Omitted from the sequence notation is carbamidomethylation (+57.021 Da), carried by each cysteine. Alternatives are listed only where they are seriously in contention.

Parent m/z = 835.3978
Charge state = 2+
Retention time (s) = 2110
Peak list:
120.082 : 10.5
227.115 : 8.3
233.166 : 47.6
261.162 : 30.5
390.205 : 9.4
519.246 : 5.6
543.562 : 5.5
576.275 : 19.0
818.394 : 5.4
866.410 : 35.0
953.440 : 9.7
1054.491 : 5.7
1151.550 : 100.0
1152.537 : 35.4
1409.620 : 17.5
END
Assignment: FIEEPTSPDDVAGHR - strong, 90%
Precursor mass error: +4.0 ppm; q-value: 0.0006; Source protein: L-fuconate dehydratase (BruAb1_0240, Q57FD7); Position in protein: 271-285; Organism: Brucella abortus; Precursor neutral mass: 1668.781 Da; Order not shown by the fragments: F1-I2, P8-R15
Matched peaks: imm. F at 120.082, a2+ at 233.166, b2+ at 261.162, b3+ at 390.205, b4+ at 519.246, y11++ at 576.275, y8+ at 866.410, y9+ at 953.440, y10+ at 1054.491, y11+ at 1151.550, y13+ at 1409.620

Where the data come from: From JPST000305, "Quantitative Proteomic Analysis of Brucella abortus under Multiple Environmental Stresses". Species: Brucella abortus. Conditions of this sample: strain: 104-M; material: cells. Digestion enzyme: trypsin. Run on Q Exactive.